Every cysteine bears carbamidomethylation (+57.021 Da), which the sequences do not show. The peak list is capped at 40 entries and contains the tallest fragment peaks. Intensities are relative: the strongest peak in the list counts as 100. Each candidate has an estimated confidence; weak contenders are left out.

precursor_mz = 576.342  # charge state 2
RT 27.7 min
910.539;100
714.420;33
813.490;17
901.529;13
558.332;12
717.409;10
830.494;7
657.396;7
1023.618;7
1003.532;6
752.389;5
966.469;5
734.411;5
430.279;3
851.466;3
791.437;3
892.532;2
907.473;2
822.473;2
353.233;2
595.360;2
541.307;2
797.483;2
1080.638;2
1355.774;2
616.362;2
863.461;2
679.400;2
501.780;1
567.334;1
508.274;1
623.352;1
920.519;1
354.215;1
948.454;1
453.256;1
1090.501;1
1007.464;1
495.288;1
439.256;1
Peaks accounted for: [(430.279, "y4"), (558.332, "y5 +Q"), (657.396, "y6 +V"), (714.420, "y7 +G"), (813.490, "y8 +V"), (910.539, "y9 +P"), (1023.618, "y10 +L"), (1080.638, "y11 +G"), (495.288, "b6"), (541.307, "y5-NH3"), (567.334, "precursor-H2O++")]
Suggested sequence: AGLPVGVQVVGR
Confidence: secure
Modified residues: none; Theoretical neutral mass: 1150.6822 Da; Share of listed intensity explained: 68%; Protein match: amidase (PDIGIT_LOCUS7757, A0A9W4UGP9); Species: Periconia digitata; Specificity: one end was not made by the enzyme; Order taken from the database: V9-R12

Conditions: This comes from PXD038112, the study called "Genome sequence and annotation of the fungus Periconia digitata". Origin (species): Periconia digitata. The sample: strain: Y3 (CNCM I-4278); material: mycelium. Proteins were cut into peptides with trypsin. The peptides were measured on timsTOF Pro.